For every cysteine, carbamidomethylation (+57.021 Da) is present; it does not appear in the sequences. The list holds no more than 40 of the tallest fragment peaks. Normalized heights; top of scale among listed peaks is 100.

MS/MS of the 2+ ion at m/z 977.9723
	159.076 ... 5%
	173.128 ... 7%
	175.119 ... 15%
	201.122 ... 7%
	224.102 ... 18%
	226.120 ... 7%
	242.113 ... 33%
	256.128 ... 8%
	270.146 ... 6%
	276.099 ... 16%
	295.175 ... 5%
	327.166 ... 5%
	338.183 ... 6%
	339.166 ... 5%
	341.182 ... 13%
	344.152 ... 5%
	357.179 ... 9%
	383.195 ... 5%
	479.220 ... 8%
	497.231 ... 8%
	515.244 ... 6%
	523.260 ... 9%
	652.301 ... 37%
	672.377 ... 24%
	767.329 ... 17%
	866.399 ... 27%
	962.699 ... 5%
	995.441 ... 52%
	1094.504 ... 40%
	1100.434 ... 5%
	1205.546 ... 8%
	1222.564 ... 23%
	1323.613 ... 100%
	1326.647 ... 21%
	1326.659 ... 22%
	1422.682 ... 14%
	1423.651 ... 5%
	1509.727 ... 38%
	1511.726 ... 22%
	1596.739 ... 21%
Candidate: ASTVSSVTQVEVDENAYR (confidence 99%)
Intensity explained: 69%
Backbone bonds with an ion: 14 of 17
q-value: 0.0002
Measured neutral mass: 1953.930 Da
Residues whose order the peaks leave open: A1-S2, T3-V4, N15-A16
Ion assignments: y1 (175.119), y2 (338.183), y4 (523.260), y5 (652.301), y6 (767.329), y7 (866.399), y8 (995.441), y9 (1094.504), y10 (1222.564), y11 (1323.613), y12 (1422.682), y13 (1509.727), y14 (1596.739), b2 (159.076), y10-NH3 (1205.546), b3-H2O (242.113), b4-H2O (341.182), b6-H2O (515.244), int TV-CO (173.128), int TV (201.122)

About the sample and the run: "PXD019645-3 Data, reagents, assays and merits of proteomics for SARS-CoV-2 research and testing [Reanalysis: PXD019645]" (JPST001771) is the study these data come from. Digest: trypsin. The mass spectrometer used for acquisition was Orbitrap Fusion Lumos.